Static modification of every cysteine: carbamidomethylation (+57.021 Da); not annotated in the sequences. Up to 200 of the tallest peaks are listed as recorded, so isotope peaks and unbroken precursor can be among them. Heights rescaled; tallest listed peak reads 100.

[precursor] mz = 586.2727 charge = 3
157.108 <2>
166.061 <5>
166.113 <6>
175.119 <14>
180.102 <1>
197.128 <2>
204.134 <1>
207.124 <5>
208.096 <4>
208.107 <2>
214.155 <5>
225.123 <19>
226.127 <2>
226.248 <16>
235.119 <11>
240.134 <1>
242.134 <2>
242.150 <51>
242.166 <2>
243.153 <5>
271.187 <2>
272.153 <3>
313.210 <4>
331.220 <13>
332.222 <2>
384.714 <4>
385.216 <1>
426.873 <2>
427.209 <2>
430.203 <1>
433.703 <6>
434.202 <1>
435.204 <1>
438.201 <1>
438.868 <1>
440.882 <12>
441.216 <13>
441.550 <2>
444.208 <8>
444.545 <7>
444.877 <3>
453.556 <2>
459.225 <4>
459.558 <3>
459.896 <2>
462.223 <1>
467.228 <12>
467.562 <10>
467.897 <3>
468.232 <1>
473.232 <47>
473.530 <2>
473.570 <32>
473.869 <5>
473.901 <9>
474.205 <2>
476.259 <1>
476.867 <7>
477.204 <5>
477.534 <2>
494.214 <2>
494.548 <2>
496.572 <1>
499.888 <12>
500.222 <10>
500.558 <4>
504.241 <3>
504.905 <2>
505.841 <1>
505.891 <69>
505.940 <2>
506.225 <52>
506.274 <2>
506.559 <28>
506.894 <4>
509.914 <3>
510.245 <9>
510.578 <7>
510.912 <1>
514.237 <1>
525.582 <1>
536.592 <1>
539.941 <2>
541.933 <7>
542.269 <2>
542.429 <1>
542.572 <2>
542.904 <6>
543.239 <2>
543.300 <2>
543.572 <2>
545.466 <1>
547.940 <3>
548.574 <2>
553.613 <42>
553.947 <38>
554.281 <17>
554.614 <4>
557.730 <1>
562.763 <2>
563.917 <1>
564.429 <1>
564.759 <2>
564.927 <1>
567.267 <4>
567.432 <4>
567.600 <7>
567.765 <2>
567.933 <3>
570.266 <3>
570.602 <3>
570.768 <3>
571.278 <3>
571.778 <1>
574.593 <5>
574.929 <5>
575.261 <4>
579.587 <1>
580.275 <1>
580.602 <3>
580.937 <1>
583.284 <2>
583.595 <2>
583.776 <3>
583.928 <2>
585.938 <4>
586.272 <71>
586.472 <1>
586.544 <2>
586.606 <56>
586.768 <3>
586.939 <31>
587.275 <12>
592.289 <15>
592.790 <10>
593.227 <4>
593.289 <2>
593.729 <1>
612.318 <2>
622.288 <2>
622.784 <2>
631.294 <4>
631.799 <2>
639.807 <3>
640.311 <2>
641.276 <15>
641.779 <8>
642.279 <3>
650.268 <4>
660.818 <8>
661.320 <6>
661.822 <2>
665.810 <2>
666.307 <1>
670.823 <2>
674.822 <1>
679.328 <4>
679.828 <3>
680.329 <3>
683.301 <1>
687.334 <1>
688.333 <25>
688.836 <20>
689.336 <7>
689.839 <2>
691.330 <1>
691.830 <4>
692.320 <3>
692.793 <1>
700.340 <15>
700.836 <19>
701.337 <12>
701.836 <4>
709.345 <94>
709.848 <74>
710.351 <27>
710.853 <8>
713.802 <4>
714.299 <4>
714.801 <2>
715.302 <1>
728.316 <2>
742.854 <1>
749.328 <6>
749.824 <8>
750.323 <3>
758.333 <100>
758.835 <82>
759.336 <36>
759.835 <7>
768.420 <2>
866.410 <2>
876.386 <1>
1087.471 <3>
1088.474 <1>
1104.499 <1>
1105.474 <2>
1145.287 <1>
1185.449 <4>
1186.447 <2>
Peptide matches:
#1 LQPHGGWDRS(+79.97)PDRR - high, 99%
Formula: C71H110N27O24P
Mass error: +0.5 ppm
Explained intensity: 66%
Backbone bonds with an ion: 7 of 13
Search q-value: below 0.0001
Measured neutral mass: 1755.796 Da
Peak identities:
ion	m/z
y1	175.119
y2	331.220
y2^2	166.113
y4	543.300
y4^2	272.153
y6^2	433.703
y10^2	641.276
y12^2	758.333
y12^3	505.891
y13^3	548.574
b2	242.150
b4	476.259
b12^2	713.802
y1-H2O	157.108
y2-H2O	313.210
y5-H3PO4	612.318
y6-H3PO4	768.420
y6-H3PO4^2	384.714
y10-H3PO4^2	592.289
y11-H3PO4^2	660.818
y12-H3PO4^2	709.345
y12-H2O^2	749.328
y12-NH3^2	749.824
b2-NH3	225.123
b13-H3PO4^2	742.854
a2	214.155
parent-H3PO4^3	553.613
parent-NH3^3	580.602
parent^3	586.272
PH-CO internal	207.124
PH internal	235.119
PHGGWD internal	650.268
b2-NH3+i	226.127
b2+i	243.153
y2+i	332.222
y6-H3PO4^2+i	385.216
y6^2+i	434.202
y12^3+i	506.225
y12^3+2i	506.559
y12^3+3i	506.894
parent-H3PO4^3+i	553.947
parent-H3PO4^3+2i	554.281
parent-H3PO4^3+3i	554.614
parent-NH3^3+i	580.937
parent^3+i	586.606
parent^3+2i	586.939
parent^3+3i	587.275
y10-H3PO4^2+i	592.790
y10-H3PO4^2+2i	593.289
y10^2+i	641.779
y10^2+2i	642.279
y11-H3PO4^2+i	661.320
y11-H3PO4^2+2i	661.822
y12-H3PO4^2+i	709.848
y12-H3PO4^2+2i	710.351
y12-H3PO4^2+3i	710.853
b12^2+i	714.299
b12^2+2i	714.801
b12^2+3i	715.302
y12-NH3^2+i	750.323
y12^2+i	758.835
y12^2+2i	759.336
y12^2+3i	759.835

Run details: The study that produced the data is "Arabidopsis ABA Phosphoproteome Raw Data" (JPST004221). organism=Arabidopsis thaliana. Conditions of this sample: strain: Col-0; genotype: wild type; material: root; treatment: abscisic acid (ABA); dose: 50 µM; time: 0 min; extract: phosphopeptide enrichment (HAMMOC). Digestion enzyme: trypsin. Instrument and fragmentation method: Q Exactive, HCD.